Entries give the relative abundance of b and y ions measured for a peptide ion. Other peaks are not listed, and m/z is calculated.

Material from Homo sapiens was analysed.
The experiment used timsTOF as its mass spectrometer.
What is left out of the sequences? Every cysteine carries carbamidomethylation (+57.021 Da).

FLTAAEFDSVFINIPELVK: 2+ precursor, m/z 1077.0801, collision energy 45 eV
433.24 | 392 (b4)
504.28 | 620 (b5)
585.36 | 392 (y5)
633.32 | 999 (b6)
812.49 | 881 (y7)
895.42 | 405 (b8)
1072.64 | 333 (y9)
1258.74 | 255 (y11)
1373.77 | 385 (y12)

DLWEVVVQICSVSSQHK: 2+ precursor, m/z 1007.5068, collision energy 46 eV
415.20 | 999 (b3)
544.24 | 448 (b4)
586.29 | 324 (y5)
643.31 | 303 (b5)
742.38 | 344 (b6)
772.39 | 503 (y7)
841.45 | 317 (b7)
932.43 | 214 (y8)
969.50 | 324 (b8)
1173.57 | 227 (y10)
1371.70 | 255 (y12)

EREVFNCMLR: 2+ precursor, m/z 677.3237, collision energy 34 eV
415.19 | 752 (b3)
419.24 | 424 (y3)
514.26 | 521 (b4)
579.27 | 221 (y4)
661.33 | 380 (b5)
693.32 | 265 (y5)
775.37 | 831 (b6)
840.39 | 548 (y6)
939.45 | 999 (y7)
1066.44 | 999 (b8)
1068.50 | 451 (y8)
1179.53 | 486 (b9)
1224.60 | 716 (y9)

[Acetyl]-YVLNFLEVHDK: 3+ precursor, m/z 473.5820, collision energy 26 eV
262.14 | 594 (y2)
370.70 | 999 (y6^2)
399.20 | 383 (y3)
498.27 | 405 (y4)
501.26 | 677 (y8^2)
557.80 | 727 (y9^2)
579.30 | 228 (b9^2)
627.31 | 616 (y5)
740.39 | 339 (y6)
887.46 | 455 (y7)
1001.51 | 294 (y8)
1114.59 | 721 (y9)

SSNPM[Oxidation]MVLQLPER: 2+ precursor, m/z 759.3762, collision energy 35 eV
401.21 | 681 (y3)
514.30 | 341 (y4)
642.36 | 713 (y5)
755.44 | 999 (y6)
763.31 | 248 (b7)
876.40 | 488 (b8)
985.55 | 349 (y8)
1117.54 | 194 (b10)
1229.64 | 372 (y10)

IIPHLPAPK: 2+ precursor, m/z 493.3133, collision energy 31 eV
227.18 | 248 (b2)
244.17 | 999 (y2)
315.20 | 292 (y3)
412.26 | 711 (y4)
461.29 | 211 (b4)
525.34 | 343 (y5)
574.37 | 113 (b5)
662.40 | 215 (y6)
742.46 | 197 (b7)
759.45 | 678 (y7)
872.54 | 332 (y8)

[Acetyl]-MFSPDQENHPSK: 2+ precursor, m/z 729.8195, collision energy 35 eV
321.13 | 852 (b2)
468.26 | 768 (y4)
711.34 | 852 (y6)
839.40 | 505 (y7)
1051.48 | 852 (y9)
1138.51 | 999 (y10)
1285.58 | 368 (y11)

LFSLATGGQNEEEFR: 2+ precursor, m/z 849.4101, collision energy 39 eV
261.16 | 491 (b2)
322.19 | 184 (y2)
348.19 | 312 (b3)
451.23 | 384 (y3)
532.31 | 248 (b5)
580.27 | 376 (y4)
633.36 | 324 (b6)
690.38 | 160 (b7)
709.32 | 300 (y5)
823.36 | 236 (y6)
875.46 | 384 (b9)
951.42 | 428 (y7)
989.51 | 300 (b10)
1008.44 | 132 (y8)
1065.46 | 999 (y9)
1166.51 | 292 (y10)
1237.54 | 200 (y11)
1247.59 | 136 (b12)
1376.63 | 184 (b13)
1437.66 | 124 (y13)

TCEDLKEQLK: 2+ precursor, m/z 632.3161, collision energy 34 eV
260.20 | 779 (y2)
262.09 | 525 (b2)
506.16 | 330 (b4)
517.30 | 855 (y4)
619.24 | 999 (b5)
645.39 | 914 (y5)
873.50 | 525 (y7)
1002.55 | 339 (y8)
1004.44 | 457 (b8)

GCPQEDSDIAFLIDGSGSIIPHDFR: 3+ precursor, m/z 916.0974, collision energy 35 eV
218.06 | 999 (b2)
322.19 | 466 (y2)
392.71 | 551 (y6^2)
437.21 | 950 (y3)
443.17 | 515 (b4)
449.25 | 188 (y7^2)
521.28 | 739 (y9^2)
572.21 | 406 (b5)
593.30 | 569 (y11^2)
650.82 | 224 (y12^2)
671.33 | 345 (y5)
687.24 | 212 (b6)
784.41 | 678 (y6)
872.95 | 351 (y16^2)
897.49 | 266 (y7)
929.50 | 266 (y17^2)
1041.55 | 212 (y9)
1088.04 | 436 (y20^2)
1128.58 | 484 (y10)
1152.56 | 581 (y21^2)
1155.54 | 575 (b22^2)
1185.60 | 200 (y11)
1265.12 | 690 (y23^2)
1300.63 | 188 (y12)
1413.71 | 200 (y13)

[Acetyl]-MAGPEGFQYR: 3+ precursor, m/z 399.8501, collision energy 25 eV
307.16 | 566 (y4^2)
466.24 | 644 (y3)
585.23 | 999 (b6)
613.31 | 488 (y4)
732.30 | 415 (b7)

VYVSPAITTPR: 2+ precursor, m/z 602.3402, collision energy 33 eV
263.14 | 867 (b2)
362.21 | 287 (b3)
449.24 | 830 (b4)
587.35 | 551 (y5)
658.39 | 287 (y6)
755.44 | 507 (y7)
842.47 | 999 (y8)
941.54 | 184 (y9)
1104.60 | 404 (y10)

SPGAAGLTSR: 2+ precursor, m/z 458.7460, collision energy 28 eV
242.11 | 222 (b3)
313.15 | 390 (b4)
363.20 | 219 (y3)
384.19 | 242 (b5)
476.28 | 375 (y4)
533.30 | 211 (y5)
554.29 | 308 (b7)
604.34 | 558 (y6)
655.34 | 277 (b8)
675.38 | 488 (y7)
732.40 | 999 (y8)
742.37 | 265 (b9)
829.45 | 238 (y9)

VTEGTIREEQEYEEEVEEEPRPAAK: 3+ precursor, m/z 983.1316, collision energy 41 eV
513.76 | 959 (y9^2)
639.39 | 599 (y6)
768.44 | 609 (y7)
782.86 | 480 (b13^2)
847.38 | 999 (b14^2)
886.46 | 849 (b8)
897.48 | 420 (y8)
966.94 | 729 (y16^2)
1015.51 | 939 (b9)
1026.52 | 709 (y9)
1125.59 | 340 (y10)
1143.56 | 470 (b10)
1254.63 | 490 (y11)
1330.10 | 210 (b22^2)
1435.67 | 440 (b12)
1564.71 | 519 (b13)